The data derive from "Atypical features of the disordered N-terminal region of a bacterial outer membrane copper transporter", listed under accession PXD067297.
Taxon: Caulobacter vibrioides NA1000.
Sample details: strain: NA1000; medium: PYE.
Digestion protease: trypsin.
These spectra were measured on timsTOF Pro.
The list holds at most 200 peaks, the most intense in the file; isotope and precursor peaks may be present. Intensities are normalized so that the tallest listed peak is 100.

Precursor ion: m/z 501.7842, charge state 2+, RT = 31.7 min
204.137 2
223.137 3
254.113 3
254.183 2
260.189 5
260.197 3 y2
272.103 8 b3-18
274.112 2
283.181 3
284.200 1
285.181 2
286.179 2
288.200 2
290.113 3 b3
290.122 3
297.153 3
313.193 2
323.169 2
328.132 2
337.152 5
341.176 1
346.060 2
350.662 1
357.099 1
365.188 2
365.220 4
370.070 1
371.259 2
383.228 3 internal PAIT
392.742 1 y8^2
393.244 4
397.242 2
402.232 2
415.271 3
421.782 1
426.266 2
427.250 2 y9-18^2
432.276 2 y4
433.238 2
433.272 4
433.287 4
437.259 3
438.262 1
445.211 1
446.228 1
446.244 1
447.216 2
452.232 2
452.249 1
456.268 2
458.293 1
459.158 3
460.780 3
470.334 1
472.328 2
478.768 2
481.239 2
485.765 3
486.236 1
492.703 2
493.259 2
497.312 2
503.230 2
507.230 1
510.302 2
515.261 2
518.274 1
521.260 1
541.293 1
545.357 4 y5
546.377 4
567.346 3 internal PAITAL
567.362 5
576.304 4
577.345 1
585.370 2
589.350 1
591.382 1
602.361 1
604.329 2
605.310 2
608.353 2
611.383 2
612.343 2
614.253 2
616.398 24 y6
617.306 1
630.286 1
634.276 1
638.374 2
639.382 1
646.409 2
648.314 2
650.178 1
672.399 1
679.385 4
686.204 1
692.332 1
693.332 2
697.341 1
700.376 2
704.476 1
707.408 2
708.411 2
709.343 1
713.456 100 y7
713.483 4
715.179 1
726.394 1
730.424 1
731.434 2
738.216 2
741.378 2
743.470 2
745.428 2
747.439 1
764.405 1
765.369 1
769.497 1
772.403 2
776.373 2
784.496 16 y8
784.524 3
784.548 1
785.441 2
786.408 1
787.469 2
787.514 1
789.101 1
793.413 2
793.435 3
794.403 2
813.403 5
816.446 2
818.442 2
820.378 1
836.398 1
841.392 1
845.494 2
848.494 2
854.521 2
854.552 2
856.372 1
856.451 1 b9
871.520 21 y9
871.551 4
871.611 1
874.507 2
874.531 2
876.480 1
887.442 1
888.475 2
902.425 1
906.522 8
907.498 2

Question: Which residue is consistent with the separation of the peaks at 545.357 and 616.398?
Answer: Gap 71.041: alanine (A), residue mass 71.037.

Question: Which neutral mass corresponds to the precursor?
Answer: Take the m/z, subtract 1.00728, multiply what remains by 2, and you get 1001.554 Da.

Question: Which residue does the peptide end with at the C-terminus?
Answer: Lysine, symbol K.

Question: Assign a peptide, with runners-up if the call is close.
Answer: MSAPAITALK 0.99

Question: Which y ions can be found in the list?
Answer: y2, y4, y5, y6, y7, y8 and y9.

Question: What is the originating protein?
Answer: Uncharacterized RNA methyltransferase CC_1326 (CC_1326, Q9A8M7), residues 300 to 309.

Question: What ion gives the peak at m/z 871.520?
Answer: The ion y9 gives the peak at m/z 871.520; it corresponds to the last 9 residues (SAPAITALK), charge 1+.

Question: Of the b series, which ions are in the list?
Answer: b3 and b9.